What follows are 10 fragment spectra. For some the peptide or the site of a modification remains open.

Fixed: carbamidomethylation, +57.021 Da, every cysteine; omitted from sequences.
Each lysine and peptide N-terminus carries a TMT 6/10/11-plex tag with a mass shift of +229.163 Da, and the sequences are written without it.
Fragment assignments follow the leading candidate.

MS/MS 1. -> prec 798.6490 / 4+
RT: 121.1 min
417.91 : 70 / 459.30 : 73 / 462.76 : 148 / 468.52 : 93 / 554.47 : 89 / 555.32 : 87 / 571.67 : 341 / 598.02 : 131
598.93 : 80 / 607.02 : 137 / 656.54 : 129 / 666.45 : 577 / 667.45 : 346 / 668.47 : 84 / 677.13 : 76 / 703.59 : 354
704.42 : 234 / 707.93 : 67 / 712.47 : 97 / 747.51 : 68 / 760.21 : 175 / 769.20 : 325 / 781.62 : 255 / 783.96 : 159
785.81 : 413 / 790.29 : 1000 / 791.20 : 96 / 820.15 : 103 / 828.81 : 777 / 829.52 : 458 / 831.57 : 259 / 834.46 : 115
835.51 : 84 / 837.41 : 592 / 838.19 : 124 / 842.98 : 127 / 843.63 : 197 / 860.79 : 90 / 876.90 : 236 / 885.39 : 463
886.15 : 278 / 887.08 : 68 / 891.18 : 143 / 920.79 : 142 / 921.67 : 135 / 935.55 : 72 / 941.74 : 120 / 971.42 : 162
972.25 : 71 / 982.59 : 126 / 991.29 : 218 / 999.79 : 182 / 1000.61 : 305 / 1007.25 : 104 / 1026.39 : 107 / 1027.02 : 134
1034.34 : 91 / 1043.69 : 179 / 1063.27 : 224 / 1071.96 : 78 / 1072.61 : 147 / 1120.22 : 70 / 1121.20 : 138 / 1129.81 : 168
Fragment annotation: 417.91 [b6 2+], 607.02 [y7 2+], 656.54 [y8 2+], 666.45 [b4], 677.13 [b12 2+], 703.59 [b13-H2O 2+], 712.47 [b13 2+], 769.20 [b14 2+], 834.46 [b6], 842.98 [y21 3+], 885.39 [y12 2+], 920.79 [y13 2+], 935.55 [b7], 999.79 [y15 2+], 1026.39 [b19 2+], 1071.96 [y17 2+], 1120.22 [y18-H2O 2+]
Best match: YDSAPATDGSGTALGWTVAW(+31.99)KNNYR
Estimated confidence: 65%
Runners-up: YDSAPATDGSGTALGW(+31.99)TVAWKNNYR (prob. 15%); something else (prob. 20%)
The doubt is over which residue is modified.

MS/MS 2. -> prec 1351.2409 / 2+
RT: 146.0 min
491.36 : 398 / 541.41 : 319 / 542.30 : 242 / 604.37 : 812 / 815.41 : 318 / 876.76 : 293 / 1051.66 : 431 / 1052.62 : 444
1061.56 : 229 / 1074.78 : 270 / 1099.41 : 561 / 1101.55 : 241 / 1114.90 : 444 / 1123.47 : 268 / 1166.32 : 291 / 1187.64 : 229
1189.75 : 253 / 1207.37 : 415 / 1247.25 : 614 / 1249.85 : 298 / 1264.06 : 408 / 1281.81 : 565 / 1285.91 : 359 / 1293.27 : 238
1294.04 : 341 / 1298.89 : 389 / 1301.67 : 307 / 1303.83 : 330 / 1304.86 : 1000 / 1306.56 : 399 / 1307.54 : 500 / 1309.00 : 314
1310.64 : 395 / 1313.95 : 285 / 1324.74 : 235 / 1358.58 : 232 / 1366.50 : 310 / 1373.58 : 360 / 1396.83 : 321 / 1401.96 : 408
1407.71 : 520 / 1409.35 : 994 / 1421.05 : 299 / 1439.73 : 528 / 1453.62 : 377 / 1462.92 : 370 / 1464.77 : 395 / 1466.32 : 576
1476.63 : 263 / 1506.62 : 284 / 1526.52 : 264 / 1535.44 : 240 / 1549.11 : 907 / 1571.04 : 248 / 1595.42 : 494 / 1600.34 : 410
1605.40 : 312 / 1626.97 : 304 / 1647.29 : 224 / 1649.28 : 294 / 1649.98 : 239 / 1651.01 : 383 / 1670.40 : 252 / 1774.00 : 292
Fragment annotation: 491.36 [b2], 541.41 [y5], 604.37 [b3], 1051.66 [y11], 1074.78 [b7], 1301.67 [b9], 1464.77 [b10], 1626.97 [y16], 1649.98 [b12], 1774.00 [y17]
Best match: NFLPILFNLYGQPVAAGDTPAPR with an M+1 precursor
Estimated confidence: 90%
Runners-up: none close
Theoretical neutral mass: 2699.4638 Da

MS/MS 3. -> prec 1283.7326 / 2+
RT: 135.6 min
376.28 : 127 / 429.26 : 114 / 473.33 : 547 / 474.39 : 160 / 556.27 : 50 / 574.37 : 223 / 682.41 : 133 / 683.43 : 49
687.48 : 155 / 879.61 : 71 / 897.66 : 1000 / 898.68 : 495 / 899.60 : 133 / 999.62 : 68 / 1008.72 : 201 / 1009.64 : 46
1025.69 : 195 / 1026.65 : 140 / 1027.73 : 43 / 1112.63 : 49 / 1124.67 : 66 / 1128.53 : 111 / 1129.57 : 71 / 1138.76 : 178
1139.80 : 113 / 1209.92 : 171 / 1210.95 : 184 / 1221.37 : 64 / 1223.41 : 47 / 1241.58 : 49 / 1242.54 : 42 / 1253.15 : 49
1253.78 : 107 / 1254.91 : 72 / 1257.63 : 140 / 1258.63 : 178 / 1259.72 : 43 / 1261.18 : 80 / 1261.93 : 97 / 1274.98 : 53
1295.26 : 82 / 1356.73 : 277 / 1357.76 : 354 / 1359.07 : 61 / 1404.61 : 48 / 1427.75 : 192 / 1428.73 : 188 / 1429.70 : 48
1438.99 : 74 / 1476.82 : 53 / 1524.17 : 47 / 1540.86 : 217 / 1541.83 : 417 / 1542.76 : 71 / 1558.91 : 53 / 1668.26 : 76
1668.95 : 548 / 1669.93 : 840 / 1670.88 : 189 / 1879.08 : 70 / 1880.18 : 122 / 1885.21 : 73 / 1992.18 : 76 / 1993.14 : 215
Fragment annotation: 376.28 [y1], 429.26 [b2], 473.33 [y2], 474.39 [y2 isotope], 574.37 [y3], 682.41 [b5], 683.43 [b5 isotope], 687.48 [y4], 879.61 [y6-H2O], 897.66 [y6], 898.68 [y6 isotope], 999.62 [b8], 1008.72 [y7-NH3], 1009.64 [y7-NH3 isotope], 1025.69 [y7], 1026.65 [y7 isotope], 1128.53 [b9], 1129.57 [b9 isotope], 1138.76 [y8], 1139.80 [y8 isotope], 1209.92 [y9], 1257.63 [b10], 1356.73 [b11], 1427.75 [b12], 1428.73 [b12 isotope], 1540.86 [b13], 1668.95 [b14], 1879.08 [b16], 1992.18 [b17]
Best match: AQPGVSETEEVALQPLLTPK with an M+1 precursor
Estimated confidence: 98%
Runners-up: none close
Theoretical neutral mass: 2564.4467 Da

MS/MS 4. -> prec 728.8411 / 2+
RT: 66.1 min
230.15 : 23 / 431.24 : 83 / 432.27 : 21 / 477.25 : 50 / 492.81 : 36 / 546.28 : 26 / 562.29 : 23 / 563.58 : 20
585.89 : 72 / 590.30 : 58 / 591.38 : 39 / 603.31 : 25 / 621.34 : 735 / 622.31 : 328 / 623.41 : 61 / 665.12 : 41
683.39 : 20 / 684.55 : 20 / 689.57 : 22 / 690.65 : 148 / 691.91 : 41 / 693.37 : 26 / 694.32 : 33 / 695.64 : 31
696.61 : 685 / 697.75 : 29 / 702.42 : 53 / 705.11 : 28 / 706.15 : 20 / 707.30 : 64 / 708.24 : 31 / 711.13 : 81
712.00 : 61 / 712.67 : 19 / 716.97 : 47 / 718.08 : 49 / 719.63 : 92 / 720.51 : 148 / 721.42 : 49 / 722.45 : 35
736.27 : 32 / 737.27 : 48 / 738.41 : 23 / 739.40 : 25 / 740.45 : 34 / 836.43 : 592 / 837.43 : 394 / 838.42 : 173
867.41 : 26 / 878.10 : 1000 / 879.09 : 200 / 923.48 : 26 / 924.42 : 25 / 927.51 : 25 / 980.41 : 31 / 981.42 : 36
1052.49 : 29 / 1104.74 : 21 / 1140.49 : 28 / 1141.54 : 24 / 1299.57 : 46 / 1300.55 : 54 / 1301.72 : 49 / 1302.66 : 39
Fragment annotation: 590.30 [b3], 603.31 [y7-H2O], 621.34 [y7], 622.31 [y7 isotope], 693.37 [a4], 719.63 [prec-H2O 2+], 721.42 [b4], 736.27 [y8], 836.43 [b5], 837.43 [b5 isotope], 867.41 [y9], 923.48 [b6], 1140.49 [y11], 1141.54 [y11 isotope]
Best match: SCIMN(+0.98)SGASGSR
Estimated confidence: 99%
Runners-up: none close
Theoretical neutral mass: 1455.6649 Da | Precursor mass error: +1.9 ppm

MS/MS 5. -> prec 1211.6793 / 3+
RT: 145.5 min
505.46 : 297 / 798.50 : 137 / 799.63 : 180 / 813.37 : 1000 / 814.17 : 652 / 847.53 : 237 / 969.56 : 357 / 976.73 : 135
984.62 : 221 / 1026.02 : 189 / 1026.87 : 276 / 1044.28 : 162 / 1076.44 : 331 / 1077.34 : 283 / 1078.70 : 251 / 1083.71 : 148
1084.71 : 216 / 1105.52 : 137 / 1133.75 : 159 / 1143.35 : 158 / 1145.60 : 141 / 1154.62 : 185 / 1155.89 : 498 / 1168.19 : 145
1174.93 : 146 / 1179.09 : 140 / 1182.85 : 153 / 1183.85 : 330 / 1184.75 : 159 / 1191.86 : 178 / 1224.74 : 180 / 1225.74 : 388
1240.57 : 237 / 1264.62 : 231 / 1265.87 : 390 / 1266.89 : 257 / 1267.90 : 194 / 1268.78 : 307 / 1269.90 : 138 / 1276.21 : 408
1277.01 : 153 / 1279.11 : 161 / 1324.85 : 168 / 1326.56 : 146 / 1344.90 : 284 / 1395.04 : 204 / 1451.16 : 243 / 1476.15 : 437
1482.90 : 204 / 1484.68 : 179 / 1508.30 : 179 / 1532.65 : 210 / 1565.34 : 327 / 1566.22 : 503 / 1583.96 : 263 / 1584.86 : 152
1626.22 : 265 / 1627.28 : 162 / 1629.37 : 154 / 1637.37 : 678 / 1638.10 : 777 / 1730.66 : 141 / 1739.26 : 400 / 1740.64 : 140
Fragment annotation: 505.46 [y2], 798.50 [b5], 813.37 [b10 2+], 847.53 [y5], 969.56 [b13 2+], 976.73 [y6], 984.62 [b6], 1026.02 [b14 2+], 1076.44 [b15 2+], 1083.71 [b7], 1105.52 [b16 2+], 1154.62 [b8], 1155.89 [b17 2+], 1183.85 [y17 2+], 1224.74 [y8], 1240.57 [y18 2+], 1279.11 [b19 2+], 1565.34 [b24 2+], 1629.37 [b25 2+], 1637.37 [y25 2+]
Best match: MPLLNWVALKPSQ(+0.98)ITGTVFTELNDEK
Estimated confidence: 70%
Runners-up: MPLLN(+0.98)WVALKPSQITGTVFTELNDEK (prob. 10%); something else (prob. 20%)
The doubt is over which residue is modified.

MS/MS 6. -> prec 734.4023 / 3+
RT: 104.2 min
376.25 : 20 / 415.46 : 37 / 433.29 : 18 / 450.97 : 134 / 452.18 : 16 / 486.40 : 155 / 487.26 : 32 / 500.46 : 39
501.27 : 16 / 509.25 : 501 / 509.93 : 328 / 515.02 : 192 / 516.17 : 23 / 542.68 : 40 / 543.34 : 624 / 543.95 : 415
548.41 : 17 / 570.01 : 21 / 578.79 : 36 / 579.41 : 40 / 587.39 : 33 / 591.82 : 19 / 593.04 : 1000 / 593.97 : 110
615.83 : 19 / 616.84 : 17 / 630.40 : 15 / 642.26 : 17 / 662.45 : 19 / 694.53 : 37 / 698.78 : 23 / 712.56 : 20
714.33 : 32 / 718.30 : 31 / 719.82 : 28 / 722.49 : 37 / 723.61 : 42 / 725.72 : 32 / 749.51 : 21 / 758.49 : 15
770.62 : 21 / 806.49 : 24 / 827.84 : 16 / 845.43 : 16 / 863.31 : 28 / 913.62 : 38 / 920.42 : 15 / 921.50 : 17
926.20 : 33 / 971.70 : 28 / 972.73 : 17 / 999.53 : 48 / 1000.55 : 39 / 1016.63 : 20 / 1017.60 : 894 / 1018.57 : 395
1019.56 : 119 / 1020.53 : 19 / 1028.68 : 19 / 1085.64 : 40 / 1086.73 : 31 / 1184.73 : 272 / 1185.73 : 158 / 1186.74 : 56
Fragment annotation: 450.97 [b7 2+], 486.40 [b8 2+], 509.25 [y9 2+], 515.02 [b9 2+], 543.34 [b10 2+], 587.39 [y11 2+], 593.04 [b11 2+], 722.49 [y15 2+], 749.51 [y5], 770.62 [b16 2+], 806.49 [y6], 913.62 [b19 2+], 971.70 [b8], 972.73 [b8 isotope], 999.53 [y9-H2O], 1017.60 [y9], 1018.57 [y9 isotope], 1085.64 [b10], 1086.73 [b10 isotope], 1184.73 [b11], 1185.73 [b11 isotope]
Best match: TSIVQAAAGGVPGGGSNN(+0.98)GK
Estimated confidence: 85%
Runners-up: TSIVQAAAGGVPGGGSN(+0.98)NGK (prob. 15%)
The doubt is over which residue is modified.
Theoretical neutral mass: 2200.1854 Da | Precursor mass error: -0.1 ppm

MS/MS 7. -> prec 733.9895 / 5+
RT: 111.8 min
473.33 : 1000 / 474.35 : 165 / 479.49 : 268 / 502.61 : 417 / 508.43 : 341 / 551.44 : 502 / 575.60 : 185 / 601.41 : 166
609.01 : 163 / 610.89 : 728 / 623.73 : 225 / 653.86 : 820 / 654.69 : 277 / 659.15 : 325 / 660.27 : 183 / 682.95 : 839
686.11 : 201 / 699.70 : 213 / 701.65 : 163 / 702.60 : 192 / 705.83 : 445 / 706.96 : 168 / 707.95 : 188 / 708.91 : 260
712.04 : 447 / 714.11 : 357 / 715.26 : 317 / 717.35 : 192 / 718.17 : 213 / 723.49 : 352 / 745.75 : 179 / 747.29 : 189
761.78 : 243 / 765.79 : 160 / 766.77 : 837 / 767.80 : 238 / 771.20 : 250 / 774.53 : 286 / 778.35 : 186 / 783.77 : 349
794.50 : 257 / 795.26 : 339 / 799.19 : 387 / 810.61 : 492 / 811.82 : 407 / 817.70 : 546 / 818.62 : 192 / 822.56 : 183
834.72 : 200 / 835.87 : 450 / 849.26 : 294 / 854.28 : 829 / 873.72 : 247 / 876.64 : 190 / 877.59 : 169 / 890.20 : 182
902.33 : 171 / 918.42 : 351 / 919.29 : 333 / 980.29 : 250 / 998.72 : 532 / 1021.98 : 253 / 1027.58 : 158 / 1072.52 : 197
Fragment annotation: 473.33 [y2], 474.35 [y2 isotope], 575.60 [b7 2+], 610.89 [b8 2+ or b13 3+], 682.95 [b15 3+], 712.04 [b16 3+], 817.70 [b19 3+], 834.72 [y5], 854.28 [y13 2+], 918.42 [y14 2+], 980.29 [b14 2+], 998.72 [y15 2+]
Best match: LGKPSAHASQSFCESSSETPFHFTLPK with an M+1 precursor
Estimated confidence: 99%
Runners-up: none close
Theoretical neutral mass: 3663.8964 Da

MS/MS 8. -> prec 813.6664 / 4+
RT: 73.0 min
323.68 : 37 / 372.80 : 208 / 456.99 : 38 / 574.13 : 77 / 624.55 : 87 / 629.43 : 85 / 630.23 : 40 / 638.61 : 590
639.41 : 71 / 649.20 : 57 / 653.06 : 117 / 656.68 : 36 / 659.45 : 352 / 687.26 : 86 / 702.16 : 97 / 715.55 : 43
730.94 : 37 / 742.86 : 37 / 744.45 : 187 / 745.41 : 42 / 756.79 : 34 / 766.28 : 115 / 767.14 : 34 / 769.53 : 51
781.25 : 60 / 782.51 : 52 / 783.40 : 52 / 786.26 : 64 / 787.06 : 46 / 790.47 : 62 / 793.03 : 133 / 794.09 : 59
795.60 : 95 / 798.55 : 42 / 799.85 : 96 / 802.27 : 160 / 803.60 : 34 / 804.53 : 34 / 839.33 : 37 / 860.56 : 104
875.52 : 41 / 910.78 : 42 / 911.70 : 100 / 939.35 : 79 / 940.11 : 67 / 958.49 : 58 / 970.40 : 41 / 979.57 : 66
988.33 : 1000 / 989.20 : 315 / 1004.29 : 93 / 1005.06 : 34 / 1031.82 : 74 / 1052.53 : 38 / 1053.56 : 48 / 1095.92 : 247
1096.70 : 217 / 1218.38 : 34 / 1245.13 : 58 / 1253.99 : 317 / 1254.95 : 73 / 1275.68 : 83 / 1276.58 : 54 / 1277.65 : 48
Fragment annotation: 372.80 [b5 2+], 629.43 [b4], 638.61 [b10 2+], 659.45 [y17 3+], 687.26 [b11 2+], 702.16 [y18 3+ or b18 3+], 744.45 [b5], 745.41 [b5 isotope], 766.28 [b13 2+ or y12 2+], 875.52 [y6], 988.33 [y17 2+], 1095.92 [y19 2+], 1218.38 [y21 2+], 1253.99 [y22 2+], 1275.68 [b10], 1276.58 [b10 isotope]
Best match: RGEGDAPFSEPGTTSTQRPSSPETATK with an M+2 precursor
Estimated confidence: 98%
Runners-up: none close
Theoretical neutral mass: 3248.6315 Da

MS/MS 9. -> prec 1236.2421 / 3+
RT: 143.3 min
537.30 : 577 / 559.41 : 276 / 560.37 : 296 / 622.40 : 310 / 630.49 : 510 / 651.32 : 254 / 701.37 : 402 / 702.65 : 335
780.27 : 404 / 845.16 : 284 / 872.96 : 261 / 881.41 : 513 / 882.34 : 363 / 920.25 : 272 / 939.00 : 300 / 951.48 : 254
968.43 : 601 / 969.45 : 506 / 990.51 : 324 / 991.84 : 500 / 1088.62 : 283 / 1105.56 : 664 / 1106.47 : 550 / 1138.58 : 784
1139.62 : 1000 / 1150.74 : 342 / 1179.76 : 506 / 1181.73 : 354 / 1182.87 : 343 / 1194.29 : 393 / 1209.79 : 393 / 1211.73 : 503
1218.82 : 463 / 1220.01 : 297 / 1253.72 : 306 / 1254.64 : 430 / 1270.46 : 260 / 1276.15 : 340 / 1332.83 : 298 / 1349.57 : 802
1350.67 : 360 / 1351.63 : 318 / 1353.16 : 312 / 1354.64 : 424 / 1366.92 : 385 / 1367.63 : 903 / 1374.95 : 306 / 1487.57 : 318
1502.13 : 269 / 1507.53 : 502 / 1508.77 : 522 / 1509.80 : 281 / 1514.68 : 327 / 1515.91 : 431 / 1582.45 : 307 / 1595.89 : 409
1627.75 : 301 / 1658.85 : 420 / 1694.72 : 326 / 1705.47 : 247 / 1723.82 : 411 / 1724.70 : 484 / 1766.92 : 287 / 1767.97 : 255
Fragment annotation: 537.30 [y5], 559.41 [b3], 630.49 [b4], 651.32 [y6], 701.37 [b5], 780.27 [y7], 881.41 [y8], 882.34 [y8 isotope], 951.48 [y9-NH3], 968.43 [y9], 990.51 [b7], 991.84 [y19 2+], 1105.56 [b8], 1106.47 [b8 isotope], 1138.58 [y11], 1253.72 [y12], 1349.57 [b10], 1350.67 [b10 isotope], 1723.82 [b14], 1724.70 [b14 isotope]
Best match: LSEAACEDEDSASEGLGELFLDGLSTENPHGAR with an M+1 precursor
Estimated confidence: 95%
Runners-up: none close
Theoretical neutral mass: 3704.6951 Da

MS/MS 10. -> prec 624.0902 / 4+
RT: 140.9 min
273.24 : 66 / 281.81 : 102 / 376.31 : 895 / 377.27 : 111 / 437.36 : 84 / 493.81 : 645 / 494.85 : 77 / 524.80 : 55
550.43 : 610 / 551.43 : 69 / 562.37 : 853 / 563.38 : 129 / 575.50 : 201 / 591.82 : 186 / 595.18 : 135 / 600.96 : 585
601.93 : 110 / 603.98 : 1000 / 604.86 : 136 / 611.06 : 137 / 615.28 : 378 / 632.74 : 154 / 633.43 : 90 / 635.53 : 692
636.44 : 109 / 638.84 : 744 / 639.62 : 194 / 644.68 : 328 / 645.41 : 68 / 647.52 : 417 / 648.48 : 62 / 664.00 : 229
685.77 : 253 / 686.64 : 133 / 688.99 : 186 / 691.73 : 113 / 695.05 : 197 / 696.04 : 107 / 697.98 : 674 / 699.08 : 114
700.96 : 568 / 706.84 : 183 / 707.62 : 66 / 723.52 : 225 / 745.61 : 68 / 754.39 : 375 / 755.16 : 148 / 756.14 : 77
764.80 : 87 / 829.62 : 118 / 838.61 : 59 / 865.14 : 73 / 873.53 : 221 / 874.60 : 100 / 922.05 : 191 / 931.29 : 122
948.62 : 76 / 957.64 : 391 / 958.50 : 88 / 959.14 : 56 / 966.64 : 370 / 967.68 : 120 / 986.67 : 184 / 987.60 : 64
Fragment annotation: 281.81 [y2 2+], 376.31 [y1], 377.27 [y1 isotope], 524.80 [y7 2+], 562.37 [y2], 563.38 [y2 isotope], 575.50 [y8 2+], 603.98 [y9 2+], 633.43 [y3], 635.53 [b9-H2O 2+], 644.68 [b9 2+], 647.52 [y10 2+], 664.00 [b10-H2O 2+], 697.98 [y11 2+], 723.52 [b11 2+], 745.61 [y12-H2O 2+], 754.39 [y12 2+], 829.62 [b13-H2O 2+], 838.61 [b13 2+], 865.14 [b14-H2O 2+], 873.53 [b5], 874.60 [b5 isotope], 922.05 [b15-H2O 2+], 931.29 [b15 2+], 957.64 [b16-H2O 2+], 959.14 [y15-H2O 2+], 966.64 [b16 2+], 986.67 [b6], 987.60 [b6 isotope]
Best match: IN(+0.98)TQWLLTSGTTEANAWK
Estimated confidence: 70%
Runners-up: INTQ(+0.98)WLLTSGTTEANAWK (prob. 25%)
The doubt is over which residue is modified.

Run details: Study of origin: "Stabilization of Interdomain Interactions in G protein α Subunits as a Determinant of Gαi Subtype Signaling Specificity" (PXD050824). The sample was prepared from Homo sapiens. Proximity-labeling proteomics compared the interaction partners of the closely related G protein subunits Gαi1 and Gαi2 to explain why Gαi1 engages targets such as PDZ-RhoGEF more strongly. Labeled proteins were digested on bead, multiplexed with TMT 11-plex and fractionated, so each run mixes all conditions. On-bead tryptic digestion of proximity-labeled proteins, TMT 11-plex labeling, high-pH reversed-phase fractionation into eight fractions; nanoLC C18 50 cm, Orbitrap Fusion with multinotch SPS-MS3 quantitation. Cleavage enzyme: trypsin. Spectra were recorded on Orbitrap Fusion using CID fragmentation. Fragment masses are of low resolution, good to about 0.5 m/z.